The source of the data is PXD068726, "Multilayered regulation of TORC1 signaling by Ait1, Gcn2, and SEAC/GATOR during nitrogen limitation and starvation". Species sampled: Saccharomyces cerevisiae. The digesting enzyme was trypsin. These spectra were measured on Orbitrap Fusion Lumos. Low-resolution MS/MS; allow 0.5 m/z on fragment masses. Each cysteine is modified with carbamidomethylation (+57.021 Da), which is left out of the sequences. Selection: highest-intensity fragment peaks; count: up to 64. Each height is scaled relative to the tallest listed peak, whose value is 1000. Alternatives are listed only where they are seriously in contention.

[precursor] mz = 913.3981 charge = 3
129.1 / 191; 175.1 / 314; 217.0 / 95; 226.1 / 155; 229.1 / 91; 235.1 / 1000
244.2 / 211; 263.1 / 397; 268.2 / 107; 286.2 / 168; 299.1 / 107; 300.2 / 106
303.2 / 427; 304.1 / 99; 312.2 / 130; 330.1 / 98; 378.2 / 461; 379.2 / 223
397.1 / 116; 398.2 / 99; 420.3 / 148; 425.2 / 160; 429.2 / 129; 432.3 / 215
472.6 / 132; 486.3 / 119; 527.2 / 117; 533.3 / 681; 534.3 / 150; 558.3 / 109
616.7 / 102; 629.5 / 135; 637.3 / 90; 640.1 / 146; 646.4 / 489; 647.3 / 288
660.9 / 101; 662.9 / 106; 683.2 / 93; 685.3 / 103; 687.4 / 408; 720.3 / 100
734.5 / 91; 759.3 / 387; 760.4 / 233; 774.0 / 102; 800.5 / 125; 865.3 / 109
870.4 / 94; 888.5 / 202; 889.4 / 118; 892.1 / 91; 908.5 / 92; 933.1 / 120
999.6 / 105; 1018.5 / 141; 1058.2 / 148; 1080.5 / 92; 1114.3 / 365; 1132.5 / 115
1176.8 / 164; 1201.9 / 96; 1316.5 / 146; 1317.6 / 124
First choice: DFDFDKPMTLNDS(+79.97)DEELLTEQR [moderate, 65%]; else DFDFDKPMT(+79.97)LNDSDEELLTEQR [very low, 30%]
These differ only in where the modification sits.
Organism: Saccharomyces cerevisiae
Fragment ions (best match):
235.1  a2+
533.3  y4+
646.4  y5+
378.2  b3+
303.2  y2+
263.1  b2+
759.3  y6+
175.1  y1+
760.4  y6+ iso1
432.3  y3+
888.5  y7+
534.3  y4+ iso1
640.1  b5+
889.4  y7+ iso1
1132.5  y9+
865.3  b7+
662.9  b11++
720.3  b12++
1080.5  b9-NH3+